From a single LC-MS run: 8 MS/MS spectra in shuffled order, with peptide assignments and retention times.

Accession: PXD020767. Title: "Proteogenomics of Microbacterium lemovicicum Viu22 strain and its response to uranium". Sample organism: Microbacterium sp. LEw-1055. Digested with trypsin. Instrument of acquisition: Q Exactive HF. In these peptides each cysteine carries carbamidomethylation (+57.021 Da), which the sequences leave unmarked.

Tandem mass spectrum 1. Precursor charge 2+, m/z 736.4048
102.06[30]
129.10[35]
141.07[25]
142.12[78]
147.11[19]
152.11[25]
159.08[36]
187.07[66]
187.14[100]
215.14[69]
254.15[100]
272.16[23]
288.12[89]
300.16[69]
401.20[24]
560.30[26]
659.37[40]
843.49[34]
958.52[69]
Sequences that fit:
* LTGELDAIVDNIAK: 99%
Ions assigned: 102.06 imm(E) | 129.10 y1-H2O | 141.07 int TG-H2O | 147.11 y1 | 159.08 int TG | 187.07 int GE | 187.14 a2 | 215.14 b2 | 254.15 b3-H2O | 272.16 b3 | 288.12 int TGE | 300.16 int GEL | 401.20 b4 | 560.30 y5 | 659.37 y6 | 843.49 y8 | 958.52 y9
RT: 95.5 min

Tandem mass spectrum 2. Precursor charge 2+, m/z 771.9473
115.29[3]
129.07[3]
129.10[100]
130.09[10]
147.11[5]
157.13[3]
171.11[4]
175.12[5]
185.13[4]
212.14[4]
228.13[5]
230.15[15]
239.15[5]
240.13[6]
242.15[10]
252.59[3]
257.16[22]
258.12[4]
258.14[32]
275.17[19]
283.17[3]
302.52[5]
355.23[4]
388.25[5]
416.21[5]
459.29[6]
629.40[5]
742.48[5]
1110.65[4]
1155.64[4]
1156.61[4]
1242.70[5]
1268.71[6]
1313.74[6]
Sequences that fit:
* TKADQEKLGLAIQK: 99%
Ions assigned: 129.10 y1-H2O | 130.09 y1-NH3 | 147.11 y1 | 157.13 int LA-CO | 171.11 int LG | 185.13 int LA | 212.14 b2-H2O | 230.15 b2 | 242.15 int IQ | 257.16 y2-H2O | 258.14 y2-NH3 | 275.17 y2 | 283.17 b3-H2O | 355.23 int LGLA | 388.25 y3 | 416.21 b4 | 459.29 y4 | 629.40 y6 | 742.48 y7 | 1110.65 y10-NH3 | 1155.64 b11 | 1242.70 y11 | 1268.71 b12 | 1313.74 y12
RT: 27.4 min

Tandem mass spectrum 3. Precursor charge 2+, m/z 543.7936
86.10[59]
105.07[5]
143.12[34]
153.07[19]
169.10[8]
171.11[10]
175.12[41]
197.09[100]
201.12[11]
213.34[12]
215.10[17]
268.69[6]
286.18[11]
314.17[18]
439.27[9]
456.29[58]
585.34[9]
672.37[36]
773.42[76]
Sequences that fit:
* [+42.0106]-TAVTSEPALR: 99%
Ions assigned: 86.10 imm(L/I) | 143.12 int AV-CO | 169.10 int PA | 171.11 int AV | 175.12 y1 | 197.09 b2-H2O | 201.12 int VT | 215.10 b2 | 286.18 a3 | 314.17 b3 | 439.27 y4-NH3 | 456.29 y4 | 585.34 y5 | 672.37 y6 | 773.42 y7
RT: 54.4 min

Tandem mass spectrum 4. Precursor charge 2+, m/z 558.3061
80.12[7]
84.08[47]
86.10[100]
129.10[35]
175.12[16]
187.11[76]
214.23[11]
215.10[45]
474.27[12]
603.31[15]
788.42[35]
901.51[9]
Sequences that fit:
* DVIGKEGLER: 99%
Ions assigned: 84.08 imm(K-NH3) | 86.10 imm(L/I) | 175.12 y1 | 187.11 a2 | 215.10 b2 | 474.27 y4 | 603.31 y5 | 788.42 y7 | 901.51 y8
RT: 29.8 min

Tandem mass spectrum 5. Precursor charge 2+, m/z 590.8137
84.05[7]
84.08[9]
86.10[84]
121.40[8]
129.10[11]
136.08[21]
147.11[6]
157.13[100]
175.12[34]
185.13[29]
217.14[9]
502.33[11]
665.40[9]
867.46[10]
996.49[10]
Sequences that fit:
* ALESDYTLIR: 99%
Ions assigned: 84.05 imm(E-H2O) | 86.10 imm(L/I) | 136.08 imm(Y) | 157.13 a2 | 175.12 y1 | 185.13 b2 | 502.33 y4 | 665.40 y5 | 867.46 y7 | 996.49 y8
RT: 61.5 min

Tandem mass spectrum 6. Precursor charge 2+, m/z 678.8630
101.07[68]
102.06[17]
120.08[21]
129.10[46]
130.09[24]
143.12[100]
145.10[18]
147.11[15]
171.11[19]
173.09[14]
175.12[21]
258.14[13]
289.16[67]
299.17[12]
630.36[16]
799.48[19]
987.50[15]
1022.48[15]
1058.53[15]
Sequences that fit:
* GIQADELLLDNR: 99%
Ions assigned: 101.07 imm(Q) | 102.06 imm(E) | 143.12 a2 | 171.11 b2 | 175.12 y1 | 289.16 y2 | 299.17 b3 | 630.36 y5 | 987.50 y8 | 1058.53 y9
RT: 72.1 min

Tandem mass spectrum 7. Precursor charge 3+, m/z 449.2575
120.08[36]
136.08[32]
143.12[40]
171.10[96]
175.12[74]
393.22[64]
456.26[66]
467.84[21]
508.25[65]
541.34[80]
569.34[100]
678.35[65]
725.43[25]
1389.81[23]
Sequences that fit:
* RVEALVGLDAFR: 99%
Ions assigned: 120.08 imm(F) | 175.12 y1 | 393.22 y3 | 456.26 b4 | 508.25 y4 | 541.34 a5 | 569.34 b5 | 678.35 y6 | 725.43 b7
RT: 71.4 min

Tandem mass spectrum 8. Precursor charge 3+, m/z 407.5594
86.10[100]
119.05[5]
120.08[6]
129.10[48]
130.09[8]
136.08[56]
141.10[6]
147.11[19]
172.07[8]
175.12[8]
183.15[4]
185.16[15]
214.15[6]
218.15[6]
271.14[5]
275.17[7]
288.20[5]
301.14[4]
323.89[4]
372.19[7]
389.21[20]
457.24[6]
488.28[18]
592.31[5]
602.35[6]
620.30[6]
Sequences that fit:
* KVDGGYLVNGAK: 99%
Ions assigned: 86.10 imm(L/I) | 129.10 y1-H2O | 130.09 y1-NH3 | 136.08 imm(Y) | 147.11 y1 | 172.07 int NG | 218.15 y2 | 271.14 int VNG | 275.17 y3 | 372.19 y4-NH3 | 389.21 y4 | 457.24 b5 | 488.28 y5 | 592.31 a6 | 620.30 b6
RT: 25.4 min